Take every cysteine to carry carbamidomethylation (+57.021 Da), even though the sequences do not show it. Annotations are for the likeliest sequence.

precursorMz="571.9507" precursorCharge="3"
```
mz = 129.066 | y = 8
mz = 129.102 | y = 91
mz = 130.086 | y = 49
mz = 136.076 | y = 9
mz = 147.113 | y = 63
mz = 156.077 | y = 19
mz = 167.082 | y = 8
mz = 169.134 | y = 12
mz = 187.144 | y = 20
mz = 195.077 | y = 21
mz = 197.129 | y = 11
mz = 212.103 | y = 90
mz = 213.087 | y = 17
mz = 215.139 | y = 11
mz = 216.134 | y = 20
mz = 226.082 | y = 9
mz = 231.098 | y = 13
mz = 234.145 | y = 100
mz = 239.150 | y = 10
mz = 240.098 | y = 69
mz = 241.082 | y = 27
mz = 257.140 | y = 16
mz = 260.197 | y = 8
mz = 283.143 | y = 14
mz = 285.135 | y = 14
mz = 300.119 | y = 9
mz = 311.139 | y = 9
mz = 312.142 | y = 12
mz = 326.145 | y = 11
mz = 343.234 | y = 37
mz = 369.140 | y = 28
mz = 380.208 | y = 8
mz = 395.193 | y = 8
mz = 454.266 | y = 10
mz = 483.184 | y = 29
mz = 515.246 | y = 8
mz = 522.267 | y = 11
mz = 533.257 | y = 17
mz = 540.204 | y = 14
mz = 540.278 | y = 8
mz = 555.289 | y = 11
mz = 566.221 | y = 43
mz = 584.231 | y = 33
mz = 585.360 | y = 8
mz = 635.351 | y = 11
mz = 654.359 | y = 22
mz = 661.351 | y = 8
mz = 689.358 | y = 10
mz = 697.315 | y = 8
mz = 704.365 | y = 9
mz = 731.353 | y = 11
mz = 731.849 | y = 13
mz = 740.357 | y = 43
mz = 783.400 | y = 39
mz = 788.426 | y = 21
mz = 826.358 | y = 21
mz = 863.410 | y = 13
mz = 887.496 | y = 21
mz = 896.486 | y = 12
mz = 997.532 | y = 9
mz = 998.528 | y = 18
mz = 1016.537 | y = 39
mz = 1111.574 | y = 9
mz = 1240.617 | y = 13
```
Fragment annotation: {"y1 +K": 147.113, "y2 +S": 234.145, "y5 +PSD": 533.257, "y6 +R": 689.358, "y7 +V": 788.426, "y8 +V": 887.496, "y9 +E": 1016.537, "b2 +[Gln->pyro-Glu]-QE": 241.082, "y1-H2O": 129.102, "y1-NH3": 130.086, "y2-H2O": 216.134, "y5-H2O": 515.246, "y9-H2O": 998.528, "b13-H2O(2+)": 731.849, "a2": 213.087, "PSD internal": 300.119}
Best candidate: [Gln->pyro-Glu]-QEENTIEVVRPSDSK - firm
Formula: C71H116N20O29
Monoisotopic mass: 1712.8217 Da
Share of listed intensity explained: 38%
Cleavages seen: 8 of 14
Taxon: Staphylococcus aureus
Precursor neutral mass: 1712.830 Da
Order taken from the database: Q1-E2, E3-I6, P11-D13
Further peaks fit a co-eluting peptide: TSHITIVVSDGKEEAK (3+, m/z 571.97): b3 326.145, b5 540.278, y6 661.351, y8 863.410

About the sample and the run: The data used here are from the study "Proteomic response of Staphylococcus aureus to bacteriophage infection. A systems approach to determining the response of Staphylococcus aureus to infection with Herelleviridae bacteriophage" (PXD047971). The sample originates from Staphylococcus aureus. Sample conditions: strain: SA191REV (sequence type 239); material: cells; medium: LB. Digest: trypsin. Data were collected on Q Exactive HF.